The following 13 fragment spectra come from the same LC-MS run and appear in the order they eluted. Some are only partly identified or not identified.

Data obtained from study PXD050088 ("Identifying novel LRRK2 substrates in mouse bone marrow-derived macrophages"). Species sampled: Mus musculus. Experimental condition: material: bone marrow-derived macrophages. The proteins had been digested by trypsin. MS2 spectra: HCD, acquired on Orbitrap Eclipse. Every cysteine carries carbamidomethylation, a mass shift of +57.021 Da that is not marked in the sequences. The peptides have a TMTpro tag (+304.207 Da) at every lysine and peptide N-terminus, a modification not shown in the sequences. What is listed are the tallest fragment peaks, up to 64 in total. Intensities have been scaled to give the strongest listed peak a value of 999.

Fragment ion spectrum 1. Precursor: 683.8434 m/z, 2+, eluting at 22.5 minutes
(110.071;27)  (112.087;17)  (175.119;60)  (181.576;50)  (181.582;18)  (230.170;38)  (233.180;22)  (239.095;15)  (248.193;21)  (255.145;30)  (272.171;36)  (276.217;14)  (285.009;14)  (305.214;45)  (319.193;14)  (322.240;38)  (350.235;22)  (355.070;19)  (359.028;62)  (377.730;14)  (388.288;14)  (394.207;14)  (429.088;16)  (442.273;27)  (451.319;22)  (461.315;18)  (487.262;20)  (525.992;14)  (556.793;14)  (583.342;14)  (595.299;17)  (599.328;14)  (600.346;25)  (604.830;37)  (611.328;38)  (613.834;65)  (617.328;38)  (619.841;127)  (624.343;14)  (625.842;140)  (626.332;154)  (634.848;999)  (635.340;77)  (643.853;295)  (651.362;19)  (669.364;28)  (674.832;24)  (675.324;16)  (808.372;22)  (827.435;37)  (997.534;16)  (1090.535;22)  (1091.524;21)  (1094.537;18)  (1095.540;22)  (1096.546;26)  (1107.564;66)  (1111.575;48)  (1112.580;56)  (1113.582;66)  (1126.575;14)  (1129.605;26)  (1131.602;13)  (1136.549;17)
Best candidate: HS[Phospho]GTISQPR
Confidence: more likely than not
Next best: HSGT[Phospho]ISQPR - less likely
Protein match: Bridge-like lipid transfer protein family member 2 (Bltp2, Q5SYL3)
Taxon: Mus musculus
Peak assignments (first sequence):
immonium H: 110.071
immonium R-NH3: 112.087
y1: 175.119
y2-NH3: 255.145
y2: 272.171
cleaved tag: 305.214
b1: 442.273
y4: 487.262
y5: 600.346
b4-H3PO4: 669.364
p-H2O^2: 674.832
p-NH3^2: 675.324
y8-H3PO4: 827.435
b7-H3PO4: 997.534

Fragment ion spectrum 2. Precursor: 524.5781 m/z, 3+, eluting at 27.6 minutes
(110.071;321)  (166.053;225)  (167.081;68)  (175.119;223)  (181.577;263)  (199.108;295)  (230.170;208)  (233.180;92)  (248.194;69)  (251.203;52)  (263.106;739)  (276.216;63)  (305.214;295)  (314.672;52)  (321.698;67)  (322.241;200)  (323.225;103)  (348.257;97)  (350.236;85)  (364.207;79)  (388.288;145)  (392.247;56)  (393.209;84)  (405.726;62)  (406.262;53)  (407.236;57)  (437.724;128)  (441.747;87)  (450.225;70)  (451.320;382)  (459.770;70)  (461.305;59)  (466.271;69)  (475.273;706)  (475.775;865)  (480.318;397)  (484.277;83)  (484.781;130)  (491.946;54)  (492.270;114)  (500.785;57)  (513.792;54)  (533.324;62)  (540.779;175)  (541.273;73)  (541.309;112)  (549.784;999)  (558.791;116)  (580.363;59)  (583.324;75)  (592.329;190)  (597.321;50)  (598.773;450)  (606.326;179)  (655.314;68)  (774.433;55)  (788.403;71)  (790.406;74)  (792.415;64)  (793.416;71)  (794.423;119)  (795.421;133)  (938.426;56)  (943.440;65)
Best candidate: TRHNS[Phospho]TDLPM[Oxidation]
Confidence: highly likely
Next best: TRHNST[Phospho]DLPM[Oxidation] - less likely
Chemical formula: C55[13C]7H104N17[15N]2O24PS
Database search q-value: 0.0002
Protein match: Fibroblast growth factor receptor substrate 2 (Frs2, Q8C180)
Taxon: Mus musculus
Residues the ladder does not order: R2-N4, S5-D7
Peak assignments (first sequence):
immonium H: 110.071
y1: 166.053
y2-CH4SO: 199.108
y2: 263.106
cleaved tag: 305.214
b1: 406.262
b4^2: 407.236
b5-H3PO4^2: 441.747
b6-H3PO4^2: 492.270
b7-H3PO4^2: 549.784
b7^2: 598.773
b8-H3PO4^2: 606.326
b8^2: 655.314

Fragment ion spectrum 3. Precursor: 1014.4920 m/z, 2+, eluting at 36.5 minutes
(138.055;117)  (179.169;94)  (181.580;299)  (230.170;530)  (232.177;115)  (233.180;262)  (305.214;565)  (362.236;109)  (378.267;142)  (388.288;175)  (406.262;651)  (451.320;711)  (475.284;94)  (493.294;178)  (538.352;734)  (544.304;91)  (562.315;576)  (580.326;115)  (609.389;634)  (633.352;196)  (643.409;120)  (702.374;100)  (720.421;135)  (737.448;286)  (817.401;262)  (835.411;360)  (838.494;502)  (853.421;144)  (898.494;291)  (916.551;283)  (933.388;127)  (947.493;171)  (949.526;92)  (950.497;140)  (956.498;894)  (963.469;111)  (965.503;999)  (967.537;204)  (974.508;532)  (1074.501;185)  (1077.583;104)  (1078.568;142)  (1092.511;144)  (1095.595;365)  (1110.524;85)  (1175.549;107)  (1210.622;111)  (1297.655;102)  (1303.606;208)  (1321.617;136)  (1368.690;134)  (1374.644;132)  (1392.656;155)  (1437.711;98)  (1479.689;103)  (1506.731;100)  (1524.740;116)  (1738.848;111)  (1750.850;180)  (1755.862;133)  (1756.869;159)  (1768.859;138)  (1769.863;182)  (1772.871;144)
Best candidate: TSS[Phospho]ASDQETQASK
Confidence: highly likely
Next best: TSSAS[Phospho]DQETQASK - less likely
Chemical formula: C67[13C]14H137N18[15N]4O35P
Protein match: Serine/threonine-protein kinase MRCK beta (Cdc42bpb, Q7TT50)
Taxon: Mus musculus
Residues the ladder does not order: none
Peak assignments (first sequence):
cleaved tag: 305.214
a1: 378.267
b1: 406.262
y1: 451.320
b2-H2O: 475.284
b2: 493.294
y2: 538.352
b3-H3PO4: 562.315
y3: 609.389
b4-H3PO4: 633.352
y4-NH3: 720.421
y4: 737.448
b6-H3PO4: 835.411
y5: 838.494
b6: 933.388
y6-H2O: 949.526
b7-H3PO4: 963.469
p-H3PO4^2: 965.503
y6: 967.537
y7-H2O: 1077.583
y7-NH3: 1078.568
b8-H3PO4: 1092.511
y7: 1095.595
y8: 1210.622
y9: 1297.655
b10-H3PO4: 1321.617
y10: 1368.690
b11-H3PO4: 1392.656
y11-H3PO4: 1437.711
b12-H3PO4: 1479.689
y12-H3PO4: 1524.740

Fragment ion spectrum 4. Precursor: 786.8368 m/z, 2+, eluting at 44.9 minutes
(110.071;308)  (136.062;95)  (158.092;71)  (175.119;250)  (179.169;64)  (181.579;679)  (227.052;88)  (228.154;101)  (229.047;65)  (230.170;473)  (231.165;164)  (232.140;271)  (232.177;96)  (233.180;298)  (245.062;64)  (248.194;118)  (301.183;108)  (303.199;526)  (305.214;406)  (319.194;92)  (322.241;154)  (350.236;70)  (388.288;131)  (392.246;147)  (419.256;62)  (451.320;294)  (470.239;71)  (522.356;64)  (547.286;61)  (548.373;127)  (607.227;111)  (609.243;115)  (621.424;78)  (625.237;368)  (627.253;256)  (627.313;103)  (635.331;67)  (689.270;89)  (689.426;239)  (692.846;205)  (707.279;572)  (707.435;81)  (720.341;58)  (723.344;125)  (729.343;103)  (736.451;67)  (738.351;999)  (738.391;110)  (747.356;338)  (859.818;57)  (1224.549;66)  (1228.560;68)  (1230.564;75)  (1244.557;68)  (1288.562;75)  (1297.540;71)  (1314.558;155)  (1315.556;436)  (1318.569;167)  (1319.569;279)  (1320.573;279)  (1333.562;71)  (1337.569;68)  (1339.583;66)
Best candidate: SFT[Phospho]CSSSAEGR
Confidence: about even
Next best: SFTCS[Phospho]SSAEGR - less likely; SFTCSS[Phospho]SAEGR - less likely; SFTCSSS[Phospho]AEGR - less likely
Protein match: Phosphatidylinositol 3,4,5-trisphosphate 5-phosphatase 1 (Inpp5d, Q9ES52)
Taxon: Mus musculus
Peak assignments (first sequence):
y1-NH3: 158.092
y1: 175.119
y2: 232.140
cleaved tag: 305.214
b1: 392.246
b3: 720.341

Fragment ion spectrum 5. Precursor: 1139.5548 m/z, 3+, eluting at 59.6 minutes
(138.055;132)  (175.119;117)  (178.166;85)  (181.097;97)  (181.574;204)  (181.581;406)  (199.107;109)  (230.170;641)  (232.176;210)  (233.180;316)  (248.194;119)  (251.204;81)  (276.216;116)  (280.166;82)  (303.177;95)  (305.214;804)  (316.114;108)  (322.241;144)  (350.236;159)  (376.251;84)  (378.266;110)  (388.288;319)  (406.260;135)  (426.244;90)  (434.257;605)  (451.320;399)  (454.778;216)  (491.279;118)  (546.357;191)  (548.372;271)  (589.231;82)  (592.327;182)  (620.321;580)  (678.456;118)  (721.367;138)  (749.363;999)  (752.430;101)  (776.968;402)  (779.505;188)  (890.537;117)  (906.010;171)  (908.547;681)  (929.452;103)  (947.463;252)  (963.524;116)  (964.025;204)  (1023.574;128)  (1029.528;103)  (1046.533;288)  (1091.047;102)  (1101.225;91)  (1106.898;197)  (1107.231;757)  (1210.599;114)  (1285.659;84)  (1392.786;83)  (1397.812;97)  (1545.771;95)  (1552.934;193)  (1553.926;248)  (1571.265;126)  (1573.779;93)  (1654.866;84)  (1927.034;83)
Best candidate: EGEEPTVYS[Phospho]DDEEPKDETARK
Confidence: highly likely
Next best: EGEEPTVY[Phospho]SDDEEPKDETARK - less likely
Chemical formula: C124[13C]21H230N29[15N]6O56P
Protein match: Membrane-associated progesterone receptor component 1 (Pgrmc1, O55022)
Taxon: Mus musculus
Residues the ladder does not order: P5-T6, Y8-D10, P14-K15, A19-R20
Peak assignments (first sequence):
internal PT-H2O: 181.097
internal PT: 199.107
cleaved tag: 305.214
internal GEE: 316.114
a1: 406.260
b1: 434.257
y1: 451.320
y5^2: 454.778
b2: 491.279
a3: 592.327
b3: 620.321
y3: 678.456
a4: 721.367
b4: 749.363
y8^2: 776.968
y4: 779.505
y5-H2O: 890.537
y10^2: 906.010
y5: 908.547
b6-H2O: 929.452
b6: 947.463
y11^2: 963.524
y11^2 13C: 964.025
y6: 1023.574
b7: 1046.533
p-H3PO4^3: 1106.898
y17-H3PO4^2: 1285.659
y8: 1552.934
y8 13C: 1553.926

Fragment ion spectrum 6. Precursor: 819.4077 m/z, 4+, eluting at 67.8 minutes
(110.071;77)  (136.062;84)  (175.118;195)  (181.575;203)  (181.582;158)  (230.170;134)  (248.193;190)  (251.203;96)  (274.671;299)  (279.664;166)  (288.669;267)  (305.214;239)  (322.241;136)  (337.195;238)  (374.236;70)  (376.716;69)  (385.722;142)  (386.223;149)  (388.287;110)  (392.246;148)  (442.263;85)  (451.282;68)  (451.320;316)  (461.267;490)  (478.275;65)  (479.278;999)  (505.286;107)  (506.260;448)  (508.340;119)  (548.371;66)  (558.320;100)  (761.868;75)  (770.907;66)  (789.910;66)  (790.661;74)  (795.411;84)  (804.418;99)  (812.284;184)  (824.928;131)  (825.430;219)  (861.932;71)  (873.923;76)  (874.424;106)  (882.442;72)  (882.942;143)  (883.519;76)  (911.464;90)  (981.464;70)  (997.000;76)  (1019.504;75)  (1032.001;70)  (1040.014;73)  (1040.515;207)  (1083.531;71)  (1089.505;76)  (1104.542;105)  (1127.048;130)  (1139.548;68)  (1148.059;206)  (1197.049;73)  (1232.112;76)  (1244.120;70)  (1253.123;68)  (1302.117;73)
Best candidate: SSPPPLSGASEVDAGELGSERTPPS[Phospho]PGRR
Confidence: about even
Next best: SSPPPLSGASEVDAGELGS[Phospho]ERTPPSPGRR - less likely; SSPPPLSGASEVDAGELGSERT[Phospho]PPSPGRR - less likely
Protein match: Protein C-mannosyl-transferase DPY19L1 (Dpy19l1, A6X919)
Taxon: Mus musculus
Peak assignments (first sequence):
y1: 175.118
cleaved tag: 305.214
b1: 392.246
a2: 451.282
b2-H2O: 461.267
b2: 479.278
b3-H2O: 558.320
y16-H3PO4^2: 824.928
y16-H3PO4^2 13C: 825.430
y16^2: 873.923
y16^2 13C: 874.424
y17-H3PO4^2: 882.442
y17-H3PO4^2 13C: 882.942
b6: 883.519
y20-H3PO4^2: 1040.014

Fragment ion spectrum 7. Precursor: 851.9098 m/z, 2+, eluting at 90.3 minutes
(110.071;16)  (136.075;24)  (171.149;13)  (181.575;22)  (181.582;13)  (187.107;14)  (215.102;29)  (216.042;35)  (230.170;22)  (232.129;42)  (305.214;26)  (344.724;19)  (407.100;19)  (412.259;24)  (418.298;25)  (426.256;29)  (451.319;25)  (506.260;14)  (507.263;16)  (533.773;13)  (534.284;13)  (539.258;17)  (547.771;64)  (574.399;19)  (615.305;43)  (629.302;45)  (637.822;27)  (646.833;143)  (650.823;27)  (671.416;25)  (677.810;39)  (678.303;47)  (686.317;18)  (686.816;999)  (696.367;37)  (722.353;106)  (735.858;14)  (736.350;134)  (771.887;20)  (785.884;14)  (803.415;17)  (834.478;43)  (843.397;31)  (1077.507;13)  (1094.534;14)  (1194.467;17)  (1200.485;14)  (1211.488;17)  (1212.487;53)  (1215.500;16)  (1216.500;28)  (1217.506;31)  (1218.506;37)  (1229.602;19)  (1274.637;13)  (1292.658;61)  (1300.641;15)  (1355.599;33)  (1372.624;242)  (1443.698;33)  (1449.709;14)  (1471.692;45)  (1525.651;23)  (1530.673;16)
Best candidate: LRNYY[Phospho]YDVVN
Confidence: almost certain
Chemical formula: C69[13C]7H113N16[15N]2O24P
Protein match: Tyrosine-protein kinase SYK (Syk, P48025)
Taxon: Mus musculus
Residues the ladder does not order: N3-Y5
Peak assignments:
immonium Y: 136.075
y2-NH3: 215.102
immonium Y(ph): 216.042
y2: 232.129
cleaved tag: 305.214
internal YY[Phospho]: 407.100
b1: 418.298
b5-NH3^2: 539.258
b5^2: 547.771
b2: 574.399
b6^2: 629.302
b3-NH3: 671.416
b7-H2O^2: 677.810
b7-NH3^2: 678.303
b7^2: 686.816
b8^2: 736.350
b9^2: 785.884
b4-NH3: 834.478
p-NH3^2: 843.397
b5-NH3: 1077.507
b5: 1094.534
b7-NH3: 1355.599
b7: 1372.624
a8: 1443.698
b8: 1471.692

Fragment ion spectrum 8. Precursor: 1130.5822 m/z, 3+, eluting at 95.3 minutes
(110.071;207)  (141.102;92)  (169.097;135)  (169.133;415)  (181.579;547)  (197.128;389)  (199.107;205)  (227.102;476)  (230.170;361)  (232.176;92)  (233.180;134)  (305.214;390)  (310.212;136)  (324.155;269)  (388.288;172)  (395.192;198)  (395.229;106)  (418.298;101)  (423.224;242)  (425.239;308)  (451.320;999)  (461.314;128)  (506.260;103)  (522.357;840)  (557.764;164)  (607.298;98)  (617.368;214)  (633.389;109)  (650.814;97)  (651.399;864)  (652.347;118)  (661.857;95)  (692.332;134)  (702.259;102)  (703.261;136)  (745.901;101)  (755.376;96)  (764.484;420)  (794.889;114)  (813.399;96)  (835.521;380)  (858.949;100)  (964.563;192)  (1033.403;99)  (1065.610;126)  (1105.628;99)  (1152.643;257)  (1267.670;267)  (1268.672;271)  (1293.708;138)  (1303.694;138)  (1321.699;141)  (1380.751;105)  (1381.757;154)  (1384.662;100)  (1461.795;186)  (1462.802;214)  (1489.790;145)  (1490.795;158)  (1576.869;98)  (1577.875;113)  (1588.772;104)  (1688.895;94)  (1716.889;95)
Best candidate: RSSTSQTVST[Phospho]PAPEPVIDSTEAIEAK
Confidence: about even
Next best: RSSTSQTVS[Phospho]TPAPEPVIDSTEAIEAK - less likely; RSS[Phospho]TSQTVSTPAPEPVIDSTEAIEAK - less likely; RSSTSQT[Phospho]VSTPAPEPVIDSTEAIEAK - less likely
Protein match: Nucleoprotein TPR (Tpr, F6ZDS4)
Taxon: Mus musculus
Peak assignments (first sequence):
internal PA-CO: 141.102
internal PA: 169.097
internal PV-CO: 169.133
internal PV: 197.128
internal PE-CO: 199.107
internal PE: 227.102
cleaved tag: 305.214
internal PVI: 310.212
internal PEP: 324.155
internal PAPE: 395.192
internal PEPV: 423.224
internal PVID: 425.239
y1: 451.320
b1: 461.314
y2: 522.357
b3-H2O: 617.368
y3-H2O: 633.389
y3: 651.399
y4: 764.484
y5: 835.521
y6: 964.563
y7: 1065.610
y8: 1152.643
y9: 1267.670
y9 13C: 1268.672
b10-H3PO4: 1321.699
y10: 1380.751
y10 13C: 1381.757
y11-NH3: 1462.802
b12-H3PO4: 1489.790
b12-H3PO4 13C: 1490.795
y12: 1576.869
y12 13C: 1577.875
y13-NH3: 1688.895

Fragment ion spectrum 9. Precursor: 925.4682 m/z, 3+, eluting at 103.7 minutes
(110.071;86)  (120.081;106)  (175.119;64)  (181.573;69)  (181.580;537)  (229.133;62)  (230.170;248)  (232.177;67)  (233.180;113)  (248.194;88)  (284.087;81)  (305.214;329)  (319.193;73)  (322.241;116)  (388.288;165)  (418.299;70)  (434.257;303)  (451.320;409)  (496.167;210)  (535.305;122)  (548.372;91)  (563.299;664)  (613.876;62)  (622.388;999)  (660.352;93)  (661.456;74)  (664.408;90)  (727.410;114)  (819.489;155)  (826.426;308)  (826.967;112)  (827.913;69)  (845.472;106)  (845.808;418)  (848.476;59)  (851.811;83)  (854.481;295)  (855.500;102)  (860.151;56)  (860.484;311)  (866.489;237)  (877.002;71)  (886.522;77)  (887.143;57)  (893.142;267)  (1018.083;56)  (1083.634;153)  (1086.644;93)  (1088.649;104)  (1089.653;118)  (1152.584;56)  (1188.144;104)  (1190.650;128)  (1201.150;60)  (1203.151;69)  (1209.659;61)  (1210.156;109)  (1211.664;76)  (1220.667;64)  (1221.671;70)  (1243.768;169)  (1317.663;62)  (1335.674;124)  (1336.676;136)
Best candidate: EEPPS[Phospho]PVETT[Phospho]PPRSLLEK
Confidence: more likely than not
Next best: EEPPS[Phospho]PVET[Phospho]TPPRSLLEK - less likely
Protein match: Lysine-specific demethylase PHF2 (Phf2, Q9WTU0)
Taxon: Mus musculus
Peak assignments (first sequence):
cleaved tag: 305.214
b1: 434.257
y1: 451.320
a2: 535.305
b2: 563.299
y8-NH3^2: 613.876
y8^2: 622.388
b3: 660.352
b5-H3PO4: 826.426
y8: 1243.768

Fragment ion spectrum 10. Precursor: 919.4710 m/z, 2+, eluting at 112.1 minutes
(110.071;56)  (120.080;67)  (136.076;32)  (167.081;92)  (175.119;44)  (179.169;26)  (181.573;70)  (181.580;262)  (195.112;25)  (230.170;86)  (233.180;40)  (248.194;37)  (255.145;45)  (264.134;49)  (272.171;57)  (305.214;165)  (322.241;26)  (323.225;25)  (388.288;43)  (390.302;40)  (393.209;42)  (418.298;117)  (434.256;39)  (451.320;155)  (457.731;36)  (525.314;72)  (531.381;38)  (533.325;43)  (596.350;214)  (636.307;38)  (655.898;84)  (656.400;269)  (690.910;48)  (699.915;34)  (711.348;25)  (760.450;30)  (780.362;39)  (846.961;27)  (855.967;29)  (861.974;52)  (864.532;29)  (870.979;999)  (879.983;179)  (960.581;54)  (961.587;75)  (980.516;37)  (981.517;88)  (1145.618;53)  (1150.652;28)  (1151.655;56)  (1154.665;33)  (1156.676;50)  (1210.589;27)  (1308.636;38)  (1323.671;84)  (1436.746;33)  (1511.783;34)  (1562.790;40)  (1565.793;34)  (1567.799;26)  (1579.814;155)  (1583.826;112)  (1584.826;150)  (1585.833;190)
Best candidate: ILNDLSS[Phospho]DAPGVPR
Confidence: about even
Next best: ILNDLS[Phospho]SDAPGVPR - less likely
Peak assignments (first sequence):
y1: 175.119
y2-NH3: 255.145
y2: 272.171
cleaved tag: 305.214
a1: 390.302
b1: 418.298
y5: 525.314
b2: 531.381
y6: 596.350
b4: 760.450
y10-H3PO4: 980.516

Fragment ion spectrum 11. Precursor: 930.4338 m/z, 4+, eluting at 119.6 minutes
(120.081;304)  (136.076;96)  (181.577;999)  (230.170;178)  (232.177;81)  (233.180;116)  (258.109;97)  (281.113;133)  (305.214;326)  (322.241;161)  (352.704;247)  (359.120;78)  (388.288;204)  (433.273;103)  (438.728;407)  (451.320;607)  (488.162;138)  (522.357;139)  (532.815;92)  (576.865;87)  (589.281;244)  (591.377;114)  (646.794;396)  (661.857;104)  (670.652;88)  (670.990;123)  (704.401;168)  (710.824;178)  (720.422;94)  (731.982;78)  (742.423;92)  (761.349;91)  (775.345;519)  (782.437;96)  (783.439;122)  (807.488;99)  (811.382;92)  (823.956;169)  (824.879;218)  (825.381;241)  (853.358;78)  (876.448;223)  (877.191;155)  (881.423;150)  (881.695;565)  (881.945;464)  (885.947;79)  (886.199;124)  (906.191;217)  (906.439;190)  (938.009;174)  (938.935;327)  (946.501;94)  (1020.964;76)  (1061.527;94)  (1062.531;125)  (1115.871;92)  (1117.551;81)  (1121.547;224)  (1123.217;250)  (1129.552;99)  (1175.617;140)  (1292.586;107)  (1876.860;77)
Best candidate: GRADGDWDDQEVLDYFS[Phospho]DKES[Phospho]AK
Confidence: more likely than not
Next best: GRADGDWDDQEVLDY[Phospho]FSDKES[Phospho]AK - less likely
Protein match: Bcl-2-associated transcription factor 1 (Bclaf1, Q8K019)
Taxon: Mus musculus
Peak assignments (first sequence):
immonium F: 120.081
immonium Y: 136.076
cleaved tag: 305.214
b4^2: 352.704
internal DDQ: 359.120
b6^2: 438.728
y1: 451.320
internal DDQE: 488.162
y2: 522.357
y5-H3PO4^2: 576.865
b8^2: 589.281
y3-H3PO4: 591.377
b9^2: 646.794
b4: 704.401
b10^2: 710.824
y4-H3PO4: 720.422
b11^2: 775.345
b12^2: 824.879
b12^2 13C: 825.381
b6: 876.448
b13^2: 881.423
b14^2: 938.935
b7: 1062.531
b9: 1292.586
b14: 1876.860

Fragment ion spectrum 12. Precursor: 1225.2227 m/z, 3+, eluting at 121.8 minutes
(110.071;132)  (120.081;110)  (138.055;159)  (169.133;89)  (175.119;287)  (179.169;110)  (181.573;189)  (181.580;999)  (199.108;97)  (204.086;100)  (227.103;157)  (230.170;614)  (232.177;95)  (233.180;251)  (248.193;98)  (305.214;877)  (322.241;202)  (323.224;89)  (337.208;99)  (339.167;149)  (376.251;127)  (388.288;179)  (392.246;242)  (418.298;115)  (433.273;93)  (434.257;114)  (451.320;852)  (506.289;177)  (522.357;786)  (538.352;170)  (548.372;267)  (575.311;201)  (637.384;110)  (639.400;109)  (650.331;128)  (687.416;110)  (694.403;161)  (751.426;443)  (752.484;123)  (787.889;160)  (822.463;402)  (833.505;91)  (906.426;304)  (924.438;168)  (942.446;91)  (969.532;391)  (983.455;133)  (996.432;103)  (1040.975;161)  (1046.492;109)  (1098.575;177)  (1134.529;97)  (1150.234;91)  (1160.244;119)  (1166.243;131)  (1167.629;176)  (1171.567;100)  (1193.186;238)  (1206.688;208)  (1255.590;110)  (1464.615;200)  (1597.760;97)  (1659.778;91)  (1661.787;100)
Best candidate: SNSFSDEREFSAPS[Phospho]T[Phospho]PTGTLEFAGGDAK
Confidence: less likely
Next best: SNSFSDEREFSAPST[Phospho]PT[Phospho]GTLEFAGGDAK - less likely; SNSFSDEREFSAPST[Phospho]PTGT[Phospho]LEFAGGDAK - less likely; SNS[Phospho]FSDEREFSAPST[Phospho]PTGTLEFAGGDAK - less likely
Peak assignments (first sequence):
immonium F: 120.081
cleaved tag: 305.214
b1: 392.246
y1: 451.320
b2: 506.289
y2: 522.357
b3-H2O: 575.311
y3: 637.384
y4: 694.403
y5: 751.426
y6: 822.463
b6-H2O: 924.438
b6: 942.446
y7: 969.532
y8: 1098.575

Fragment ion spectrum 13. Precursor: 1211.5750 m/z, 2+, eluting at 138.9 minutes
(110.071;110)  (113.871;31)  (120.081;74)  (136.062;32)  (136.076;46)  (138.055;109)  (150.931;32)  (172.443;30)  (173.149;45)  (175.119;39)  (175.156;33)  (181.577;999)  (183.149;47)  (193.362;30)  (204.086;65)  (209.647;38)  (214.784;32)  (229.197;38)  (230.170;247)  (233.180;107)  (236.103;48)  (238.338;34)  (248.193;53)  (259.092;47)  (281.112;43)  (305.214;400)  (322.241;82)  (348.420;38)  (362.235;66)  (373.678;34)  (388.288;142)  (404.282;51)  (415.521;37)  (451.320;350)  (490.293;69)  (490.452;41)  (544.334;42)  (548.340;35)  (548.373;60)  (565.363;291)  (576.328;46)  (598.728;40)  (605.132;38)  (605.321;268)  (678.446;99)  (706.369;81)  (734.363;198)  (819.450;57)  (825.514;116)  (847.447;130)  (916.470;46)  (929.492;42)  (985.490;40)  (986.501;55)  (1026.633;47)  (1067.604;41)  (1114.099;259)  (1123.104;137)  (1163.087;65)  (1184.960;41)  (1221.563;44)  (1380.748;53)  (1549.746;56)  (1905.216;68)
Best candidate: GQDELS[Phospho]SSES[Phospho]LFINK
Confidence: less likely
Next best: GQDELS[Phospho]SS[Phospho]ESLFINK - less likely; GQDELS[Phospho]S[Phospho]SESLFINK - less likely; GQDELSS[Phospho]SES[Phospho]LFINK - less likely
Peak assignments (first sequence):
immonium F: 120.081
cleaved tag: 305.214
b1: 362.235
y1: 451.320
b2: 490.293
y2-NH3: 548.340
y2: 565.363
b3: 605.321
y3: 678.446
a4: 706.369
b4: 734.363
a5: 819.450
y4: 825.514
b5: 847.447
b6-H3PO4: 916.470